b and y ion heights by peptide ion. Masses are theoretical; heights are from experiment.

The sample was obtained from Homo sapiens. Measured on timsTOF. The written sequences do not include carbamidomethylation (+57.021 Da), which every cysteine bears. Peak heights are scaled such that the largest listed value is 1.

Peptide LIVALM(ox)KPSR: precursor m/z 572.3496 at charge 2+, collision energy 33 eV
* 326.2438 / 0.312 b3
* 397.2809 / 0.587 b4
* 487.2987 / 0.725 y4
* 634.3341 / 0.438 y5
* 747.4182 / 1.000 y6
* 785.4954 / 0.363 b7
* 818.4553 / 0.438 y7
* 917.5237 / 0.525 y8

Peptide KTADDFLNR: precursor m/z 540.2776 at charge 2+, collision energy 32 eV
* 301.1870 / 0.375 b3
* 402.2459 / 0.732 y3
* 416.2140 / 0.589 b4
* 531.2409 / 0.423 b5
* 549.3143 / 0.333 y4
* 664.3413 / 0.524 y5
* 678.3093 / 0.137 b6
* 779.3682 / 0.643 y6
* 791.3934 / 0.286 b7
* 850.4053 / 1.000 y7
* 951.4531 / 0.542 y8

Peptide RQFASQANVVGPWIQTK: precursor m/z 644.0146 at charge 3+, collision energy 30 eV
* 285.1670 / 0.375 b2
* 376.2191 / 0.393 y3
* 386.7213 / 0.214 y6²⁺
* 395.2037 / 0.601 b7²⁺
* 415.2320 / 0.458 y7²⁺
* 432.2354 / 0.119 b3
* 452.2252 / 0.863 b8²⁺
* 489.3031 / 0.565 y4
* 501.7594 / 1.000 b9²⁺
* 503.2725 / 0.315 b4
* 590.3045 / 0.322 b5
* 675.3824 / 0.333 y5
* 718.3631 / 0.310 b6
* 772.4352 / 0.161 y6
* 789.4002 / 0.226 b7
* 829.4567 / 0.863 y7
* 841.9417 / 0.351 b15²⁺
* 903.4431 / 0.685 b8
* 928.5251 / 0.190 y8
* 1002.5115 / 0.494 b9
* 1027.5935 / 0.506 y9
* 1141.6365 / 0.280 y10
* 1212.6736 / 0.298 y11

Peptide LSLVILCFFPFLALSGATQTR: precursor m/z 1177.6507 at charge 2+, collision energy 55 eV
* 314.2074 / 1.000 b3
* 413.2758 / 0.535 b4
* 526.3599 / 0.576 b5
* 833.4476 / 0.525 y8
* 1017.5687 / 0.697 y10

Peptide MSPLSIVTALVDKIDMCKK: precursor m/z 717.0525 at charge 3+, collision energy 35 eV
* 435.2384 / 1.000 y3
* 516.2487 / 0.506 b5
* 681.3058 / 0.326 y5
* 817.4544 / 0.854 y14²⁺
* 860.9705 / 0.618 y15²⁺
* 966.0388 / 0.832 y17²⁺
* 1009.5549 / 0.629 y18²⁺

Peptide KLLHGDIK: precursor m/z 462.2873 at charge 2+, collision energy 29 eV
* 260.1969 / 0.406 y2
* 355.2704 / 0.338 b3
* 375.2238 / 0.598 y3
* 569.3042 / 0.224 y5
* 664.3777 / 0.448 b6
* 682.3882 / 1.000 y6
* 795.4723 / 0.247 y7

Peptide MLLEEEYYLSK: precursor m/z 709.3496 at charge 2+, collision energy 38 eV
* 358.2159 / 0.221 b3
* 510.2922 / 0.463 y4
* 802.3981 / 0.505 y6
* 931.4407 / 0.495 y7
* 1060.4833 / 1.000 y8
* 1173.5674 / 0.295 y9

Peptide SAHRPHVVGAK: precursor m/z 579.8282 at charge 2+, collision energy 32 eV
* 275.1714 / 1.000 y3
* 374.2398 / 0.229 y4
* 452.2365 / 0.112 b4
* 473.3082 / 0.229 y5
* 549.2892 / 0.565 b5
* 610.3671 / 0.271 y6
* 686.3481 / 0.359 b6
* 707.4199 / 0.441 y7
* 785.4165 / 0.118 b7
* 863.5210 / 0.382 y8
* 884.4849 / 0.529 b8
* 941.5064 / 0.441 b9
* 1000.5799 / 0.206 y9